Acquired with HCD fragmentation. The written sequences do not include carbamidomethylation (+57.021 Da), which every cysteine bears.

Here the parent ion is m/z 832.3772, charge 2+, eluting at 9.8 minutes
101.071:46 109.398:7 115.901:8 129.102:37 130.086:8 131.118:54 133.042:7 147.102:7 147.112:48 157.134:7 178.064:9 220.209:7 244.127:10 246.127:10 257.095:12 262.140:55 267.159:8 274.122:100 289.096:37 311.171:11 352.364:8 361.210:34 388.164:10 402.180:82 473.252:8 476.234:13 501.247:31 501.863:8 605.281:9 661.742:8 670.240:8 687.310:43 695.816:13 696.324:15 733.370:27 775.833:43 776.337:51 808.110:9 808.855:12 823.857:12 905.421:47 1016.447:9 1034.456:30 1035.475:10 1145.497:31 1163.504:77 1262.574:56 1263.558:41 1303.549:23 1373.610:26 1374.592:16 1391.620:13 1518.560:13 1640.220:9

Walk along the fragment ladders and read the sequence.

Neutral mass 1662.740 Da (precursor m/z 832.3772, 2+).

y series, read from the C-terminus, starting from water plus a proton (19.018):
y1 147.112: +128.094 = K
y2 262.140: +115.028 = D
y3 361.210: +99.070 = V
y4 476.234: +115.024 = D
y5 605.281: +129.047 = E
y6 733.370: +128.089 = K
y8 905.421: +172.051 = a gap that could be D + G
y9 1034.456: +129.035 = E
y10 1163.504: +129.048 = E
y11 1262.574: +99.070 = V
How far from the last y ion to MH+? 401.17 = a stretch that the mass alone does not identify

b ions in order from the N-terminus, measured from a proton (1.007):
b2 274.122: +273.115 = a gap that could be C(+57.02) + L/I, or S + W
b3 402.180: +128.058 = Q
b4 501.247: +99.067 = V
b ion 1303.549: +802.302 = a stretch that the mass alone does not identify
(MH+ - H2O) less the final b ion: 342.19 = a gap that could be R + W

The steps fix [273.115]QVEE[172.051]KEDVDK, where a mass stands for residues that they leave open.

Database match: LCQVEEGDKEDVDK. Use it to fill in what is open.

The gap of 273.115 is LC[+57.0215], calculated 273.115.
The gap of 172.051 is GD, calculated 172.048.
The peptide's calculated mass is 1662.741 Da.

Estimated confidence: 99%
Explained peaks: b2 274.12, b3 402.18, y10 1163.50, y11 1262.57, y2 262.14, y13²⁺+i 776.34, y1 147.11, y8 905.42, imm. Q 101.07, y13²⁺ 775.83, y12-NH3²⁺ 687.31, y1-H2O 129.10, int. CQ 289.10, y3 361.21, b4 501.25, y10-H2O 1145.50, y9 1034.46, y6 733.37, y12-NH3 1373.61, b11 1303.55, y12²⁺+i 696.32, y4 476.23, y12²⁺ 695.82, parent-NH3²⁺ 823.86, a2 246.13, y2-H2O 244.13, int. CQV 388.16, y9-H2O 1016.45, y5 605.28, a4 473.25, y1-NH3 130.09, imm. C(cam) 133.04